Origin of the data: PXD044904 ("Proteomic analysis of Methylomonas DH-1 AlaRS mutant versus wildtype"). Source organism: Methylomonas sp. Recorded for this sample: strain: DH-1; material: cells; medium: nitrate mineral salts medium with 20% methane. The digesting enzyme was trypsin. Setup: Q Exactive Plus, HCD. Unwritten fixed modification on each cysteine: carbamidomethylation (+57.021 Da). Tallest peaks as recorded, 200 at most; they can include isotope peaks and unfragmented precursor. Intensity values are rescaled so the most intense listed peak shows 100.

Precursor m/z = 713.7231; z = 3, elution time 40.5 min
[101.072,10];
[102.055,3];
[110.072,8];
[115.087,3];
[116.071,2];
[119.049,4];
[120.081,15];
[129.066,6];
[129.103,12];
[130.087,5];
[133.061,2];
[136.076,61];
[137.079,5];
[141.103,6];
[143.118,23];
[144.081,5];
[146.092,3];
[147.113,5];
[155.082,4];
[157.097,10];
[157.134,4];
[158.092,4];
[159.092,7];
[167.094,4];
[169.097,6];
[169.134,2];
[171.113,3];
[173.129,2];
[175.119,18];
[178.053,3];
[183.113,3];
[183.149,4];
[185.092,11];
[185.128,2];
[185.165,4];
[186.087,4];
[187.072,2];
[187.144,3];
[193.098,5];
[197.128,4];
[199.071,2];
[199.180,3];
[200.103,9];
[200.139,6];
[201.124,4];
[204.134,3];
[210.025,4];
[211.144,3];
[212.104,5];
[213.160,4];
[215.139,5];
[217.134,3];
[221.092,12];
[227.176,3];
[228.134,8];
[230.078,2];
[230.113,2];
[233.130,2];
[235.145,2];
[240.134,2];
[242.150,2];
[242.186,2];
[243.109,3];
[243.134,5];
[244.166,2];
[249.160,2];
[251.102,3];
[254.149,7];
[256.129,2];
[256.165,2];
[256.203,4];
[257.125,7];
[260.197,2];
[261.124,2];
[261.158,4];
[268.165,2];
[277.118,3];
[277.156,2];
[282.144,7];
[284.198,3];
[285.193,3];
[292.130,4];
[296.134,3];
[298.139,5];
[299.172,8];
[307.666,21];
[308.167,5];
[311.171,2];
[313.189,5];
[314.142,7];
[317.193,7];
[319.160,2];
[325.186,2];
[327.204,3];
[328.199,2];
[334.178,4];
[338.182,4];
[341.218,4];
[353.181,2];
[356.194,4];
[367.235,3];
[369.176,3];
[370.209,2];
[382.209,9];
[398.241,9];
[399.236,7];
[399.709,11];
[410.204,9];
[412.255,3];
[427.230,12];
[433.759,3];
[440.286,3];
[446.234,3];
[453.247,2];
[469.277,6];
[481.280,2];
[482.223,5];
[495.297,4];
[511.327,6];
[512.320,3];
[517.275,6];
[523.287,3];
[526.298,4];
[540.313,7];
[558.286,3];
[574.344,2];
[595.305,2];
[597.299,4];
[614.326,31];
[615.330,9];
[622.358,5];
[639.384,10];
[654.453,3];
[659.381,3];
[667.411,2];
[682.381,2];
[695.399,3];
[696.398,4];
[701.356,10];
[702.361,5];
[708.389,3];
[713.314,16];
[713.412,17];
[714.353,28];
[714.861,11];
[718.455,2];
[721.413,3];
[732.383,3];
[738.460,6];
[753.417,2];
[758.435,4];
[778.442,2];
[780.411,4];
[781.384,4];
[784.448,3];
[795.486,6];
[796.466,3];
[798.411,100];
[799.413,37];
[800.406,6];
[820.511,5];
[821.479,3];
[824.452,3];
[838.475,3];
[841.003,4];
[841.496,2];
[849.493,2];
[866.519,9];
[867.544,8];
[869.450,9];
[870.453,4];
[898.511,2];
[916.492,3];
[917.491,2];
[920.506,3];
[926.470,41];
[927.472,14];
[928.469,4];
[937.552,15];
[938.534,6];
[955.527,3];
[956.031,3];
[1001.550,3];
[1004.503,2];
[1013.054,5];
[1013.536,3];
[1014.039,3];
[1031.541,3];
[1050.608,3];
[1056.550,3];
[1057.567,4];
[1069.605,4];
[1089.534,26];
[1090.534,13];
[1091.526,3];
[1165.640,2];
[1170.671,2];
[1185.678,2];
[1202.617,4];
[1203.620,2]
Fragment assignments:
y1: 175.119
y3: 317.193
y4: 446.234
y5: 517.275
y6: 614.326
y6^2: 307.666
y7: 701.356
y8: 798.411
y8^2: 399.709
y9: 869.450
y10: 926.470
y11: 1089.534
y12: 1202.617
b2: 129.066
b3: 200.103
b4: 314.142
b5: 427.230
b6: 540.313
b7: 639.384
b10: 866.519
b11: 937.552
y1-17: 158.092
y6-17: 597.299
y8-17: 781.384
b4-18: 296.134
b5-17: 410.204
b6-17: 523.287
b7-17: 622.358
b9-17: 778.442
b10-17: 849.493
a2: 101.072
a5: 399.236
a6: 512.320
VG-28 internal: 129.103
AP-28 internal: 141.103
VG internal: 157.097
AI-28 internal: 157.134
AP internal: 169.097
PS internal: 185.092
AI internal: 185.128
IV-28 internal: 185.165
AN internal: 186.087
YG-28 internal: 193.098
II-28 internal: 199.180
NI-28 internal: 200.139
IV internal: 213.160
YG internal: 221.092
II internal: 227.176
NI internal: 228.134
GAN internal: 243.109
IY-28 internal: 249.160
APS internal: 256.129
VVG internal: 256.165
IY internal: 277.156
PSP internal: 282.144
YGA internal: 292.130
PAE internal: 298.139
ANI internal: 299.172
GAAI internal: 313.189
VVGA internal: 327.204
IYG internal: 334.178
NII internal: 341.218
APSP internal: 353.181
GANI internal: 356.194
PAEA internal: 369.176
ANII internal: 412.255
NIIV internal: 440.286
PSPAE internal: 482.223
immonium E: 102.055
immonium Y: 136.076
immonium Y iso1: 137.079
y6^2 iso1: 308.167
y6 iso1: 615.330
y7 iso1: 702.361
y8 iso1: 799.413
y9 iso1: 870.453
y10 iso1: 927.472
y10 iso2: 928.469
y11 iso1: 1090.534
y12 iso1: 1203.620
Candidate peptides:
1) AGANIIVVGAAIYGAPSPAEAAR (99%)
Modifications: none
Chemical formula: C95H155N27O29
Calculated mass: 2138.1484 Da
Backbone bonds with an ion: 18 of 22
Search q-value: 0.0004